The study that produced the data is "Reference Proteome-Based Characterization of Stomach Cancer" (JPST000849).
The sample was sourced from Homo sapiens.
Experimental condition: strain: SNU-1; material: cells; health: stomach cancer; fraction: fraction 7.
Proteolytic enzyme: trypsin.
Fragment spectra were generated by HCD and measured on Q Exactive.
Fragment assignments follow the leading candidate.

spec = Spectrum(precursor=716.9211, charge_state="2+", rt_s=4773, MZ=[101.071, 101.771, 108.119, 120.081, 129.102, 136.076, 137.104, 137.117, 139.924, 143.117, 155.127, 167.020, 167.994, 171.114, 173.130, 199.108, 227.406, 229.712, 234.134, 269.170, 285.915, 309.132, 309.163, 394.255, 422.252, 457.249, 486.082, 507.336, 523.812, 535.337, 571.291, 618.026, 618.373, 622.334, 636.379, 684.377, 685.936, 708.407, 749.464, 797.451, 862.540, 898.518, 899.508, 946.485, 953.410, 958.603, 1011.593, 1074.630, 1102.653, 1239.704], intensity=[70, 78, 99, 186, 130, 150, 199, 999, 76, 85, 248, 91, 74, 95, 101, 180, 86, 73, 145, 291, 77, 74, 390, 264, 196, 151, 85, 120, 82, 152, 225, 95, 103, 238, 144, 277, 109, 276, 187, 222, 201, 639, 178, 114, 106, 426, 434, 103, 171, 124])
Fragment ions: 155.127 -> y1 +K(+8), 269.170 -> y2 +N, 457.249 -> y4 +ST, 571.291 -> y5 +N, 684.377 -> y6 +L, 797.451 -> y7 +L, 898.518 -> y8 +T, 1011.593 -> y9 +L, 1239.704 -> y11 +DI, 309.163 -> b3 +K(+8)GD, 422.252 -> b4 +I, 535.337 -> b5 +L, 636.379 -> b6 +T, 749.464 -> b7 +L, 862.540 -> b8 +L, 137.117 -> y1-H2O, 618.373 -> b6-H2O, 523.812 -> b10-NH3++, 394.255 -> a4, 507.336 -> a5, 708.407 -> parent-NH3++
Shortlist:
1. K(+8)GDILTLLNSTNK(+8) (confident)
PTMs: a heavy SILAC label on K1 and a heavy SILAC label on K13 | Chemical formula: C49[13C]12H109N13[15N]4O21 | Monoisotopic mass: 1431.8268 Da | Bond coverage: 10 of 12 | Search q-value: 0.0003 | Species: Homo sapiens | Residues whose order the peaks leave open: K1-G2, S10-T11